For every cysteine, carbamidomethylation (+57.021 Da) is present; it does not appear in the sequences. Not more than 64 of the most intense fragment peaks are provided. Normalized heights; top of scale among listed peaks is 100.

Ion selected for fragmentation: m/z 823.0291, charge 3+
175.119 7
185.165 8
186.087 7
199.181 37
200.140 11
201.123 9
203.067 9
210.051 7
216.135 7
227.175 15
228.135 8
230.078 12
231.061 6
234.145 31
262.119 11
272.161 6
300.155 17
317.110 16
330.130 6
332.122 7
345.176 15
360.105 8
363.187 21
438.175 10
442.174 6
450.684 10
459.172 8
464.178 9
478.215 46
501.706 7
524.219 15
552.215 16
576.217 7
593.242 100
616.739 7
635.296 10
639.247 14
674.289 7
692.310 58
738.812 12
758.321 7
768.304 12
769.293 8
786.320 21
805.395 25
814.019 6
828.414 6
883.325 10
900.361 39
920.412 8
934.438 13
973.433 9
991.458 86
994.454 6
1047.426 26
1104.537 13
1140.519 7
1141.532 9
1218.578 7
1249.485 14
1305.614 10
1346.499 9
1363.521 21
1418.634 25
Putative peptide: NADHNSFNFSDNIGEIVN(+0.98)DESK
ID confidence: 99%
Competing matches: -
Monoisotopic mass: 2466.0571 Da; Mass error: +3.4 ppm; Explained intensity: 80%; Bonds covered: 17 of 21; Observed mass: 2466.065 Da
Ions assigned: b2 186.09 | internal NI-CO 200.14 | internal SD 203.07 | y2-H2O 216.14 | internal NI 228.14 | internal DN 230.08 | internal N(+0.98)D 231.06 | y2 234.15 | internal FN 262.12 | internal IGE 300.16 | internal SDN 317.11 | internal VN(+0.98)D 330.13 | y3-H2O 345.18 | internal N(+0.98)DE 360.11 | y3 363.19 | b4 438.18 | b8-NH3(2+) 442.17 | b8(2+) 450.68 | internal VN(+0.98)DE 459.17 | internal NFSD 464.18 | y4 478.22 | b9(2+) 524.22 | b5 552.22 | y5-NH3 576.22 | y5 593.24 | b11-NH3(2+) 616.74 | b6 639.25 | y6 692.31 | b13(2+) 738.81 | b14-H2O(2+) 758.32 | b7-H2O 768.30 | b7-NH3 769.29 | b7 786.32 | y7 805.40 | b8-NH3 883.33 | b8 900.36 | y8 934.44 | y9 991.46 | b9 1047.43 | y10 1104.54 | y11 1218.58 | b11 1249.49 | b12-NH3 1346.50 | b12 1363.52

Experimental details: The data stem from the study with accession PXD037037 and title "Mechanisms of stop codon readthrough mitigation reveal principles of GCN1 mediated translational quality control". Species in the dataset: Caenorhabditis elegans and Homo sapiens. Digestion enzyme: trypsin. Instrument used: Q Exactive HF. Fragmentation used: HCD.